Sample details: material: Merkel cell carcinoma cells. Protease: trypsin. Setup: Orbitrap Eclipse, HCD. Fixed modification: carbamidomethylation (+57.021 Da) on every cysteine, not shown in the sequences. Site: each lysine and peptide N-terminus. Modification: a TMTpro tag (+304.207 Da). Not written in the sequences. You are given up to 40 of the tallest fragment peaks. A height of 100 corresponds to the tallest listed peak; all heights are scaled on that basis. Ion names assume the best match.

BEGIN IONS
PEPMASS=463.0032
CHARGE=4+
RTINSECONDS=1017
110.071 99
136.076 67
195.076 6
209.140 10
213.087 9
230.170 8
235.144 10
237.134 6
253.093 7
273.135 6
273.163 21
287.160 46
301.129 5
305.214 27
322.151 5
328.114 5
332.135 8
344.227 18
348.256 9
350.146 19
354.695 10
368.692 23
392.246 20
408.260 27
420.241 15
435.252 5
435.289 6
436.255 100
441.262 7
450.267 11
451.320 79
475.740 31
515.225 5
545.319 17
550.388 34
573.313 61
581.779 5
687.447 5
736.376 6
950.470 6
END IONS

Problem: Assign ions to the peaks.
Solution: 451.320 y1 +K, 550.388 y2 +V, 687.447 y3 +H, 344.227 y3++, 450.267 y5++ +PD, 436.255 b1 +M, 573.313 b2 +H, 287.160 b2++, 736.376 b3 +Y, 368.692 b3++, 950.470 b5 +VD, 475.740 b5++, 581.779 b7++ +PD, 441.262 y5-H2O++, 408.260 a1, 545.319 a2, 209.140 internal HV-CO, 213.087 internal DP, 237.134 internal HV, 253.093 internal DH, 273.135 internal HY-CO, 301.129 internal HY, 328.114 internal DPD, 350.146 internal PDH, 515.225 internal HYVD, 110.071 imm. H, 136.076 imm. Y, 305.214 intact tag

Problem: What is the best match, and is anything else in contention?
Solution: MHYVDPDHVK
Match probability: 99%

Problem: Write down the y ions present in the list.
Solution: y1, y2, y3 and y5.